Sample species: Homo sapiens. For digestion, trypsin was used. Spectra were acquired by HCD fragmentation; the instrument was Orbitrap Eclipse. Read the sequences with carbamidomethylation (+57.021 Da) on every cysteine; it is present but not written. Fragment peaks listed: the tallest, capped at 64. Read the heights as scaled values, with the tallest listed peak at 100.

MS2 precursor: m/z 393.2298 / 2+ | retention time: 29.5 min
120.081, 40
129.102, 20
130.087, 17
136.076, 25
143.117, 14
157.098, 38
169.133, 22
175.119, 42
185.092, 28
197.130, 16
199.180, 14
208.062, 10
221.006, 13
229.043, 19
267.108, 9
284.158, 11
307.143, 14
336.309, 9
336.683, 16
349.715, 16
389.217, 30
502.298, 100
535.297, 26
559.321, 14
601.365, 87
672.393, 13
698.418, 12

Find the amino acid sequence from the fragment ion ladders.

The 2+ precursor at m/z 393.2298 corresponds to a neutral mass of 784.445 Da.

For the y series, read from the C-terminus and start from water plus a proton (19.018):
y1 175.119: +156.101 = R
y3 389.217: +214.098 = a gap that may be D + V (this step gives no order)
y4 502.298: +113.081 = L/I
y5 601.365: +99.067 = V
y6 698.418: +97.053 = P
The gap from the last y ion to the whole peptide (MH+) is 87.03, which corresponds to S

For the b series, read from the N-terminus and start from a proton (1.007):
b2 185.092: +184.085 = a gap that may be P + S (this step gives no order)
b3 284.158: +99.066 = V

Result: SPVL{214.098}R, incomplete where a mass is shown. Any L could be I.

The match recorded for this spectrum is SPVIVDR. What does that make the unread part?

VD weighs 214.095, for the gap of 214.098.
Calculated mass 784.444 Da; observed 784.445 Da.

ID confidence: very high
Peak labels:
ion	m/z
a_2	157.098
PV-28 internal	169.133
y_1	175.119
b_2	185.092
PV internal	197.130
b_3	284.158
y_6^2+	349.715
y_3	389.217
y_4	502.298
y_5	601.365
y_6	698.418